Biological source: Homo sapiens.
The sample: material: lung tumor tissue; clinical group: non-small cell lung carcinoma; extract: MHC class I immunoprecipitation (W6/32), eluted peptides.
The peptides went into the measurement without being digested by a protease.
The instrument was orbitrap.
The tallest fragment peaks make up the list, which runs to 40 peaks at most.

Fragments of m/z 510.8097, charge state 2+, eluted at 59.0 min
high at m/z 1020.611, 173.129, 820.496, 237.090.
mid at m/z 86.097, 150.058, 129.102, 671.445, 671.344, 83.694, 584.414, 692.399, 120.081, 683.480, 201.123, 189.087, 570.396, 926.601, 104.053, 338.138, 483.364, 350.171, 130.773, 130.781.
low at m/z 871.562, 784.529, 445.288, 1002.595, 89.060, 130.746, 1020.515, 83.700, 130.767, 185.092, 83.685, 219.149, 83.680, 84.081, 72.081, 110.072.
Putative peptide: SIKKLITSM
Confidence: high
Modified residues: none | Elemental formula: C45H85N11O13S | Monoisotopic mass: 1019.6049 Da | Explained intensity: 69% | Bonds covered: 6 of 8 | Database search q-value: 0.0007 | Protein: Talin-1 (TLN1, Q9Y490) | Order not shown by the fragments: S1-I2, K4-L5
Peak assignments:
Imm-K-NH3: 84.081
Imm-L/I: 86.097
Imm-M: 104.053
y1: 150.058
a2: 173.129
int. TS: 189.087
b2: 201.123
y2: 237.090
y3: 338.138
int. IKKL: 483.364
b5: 570.396
b6: 683.480
y6: 692.399
b7: 784.529
y7: 820.496
b8: 871.562
precursor: 1020.611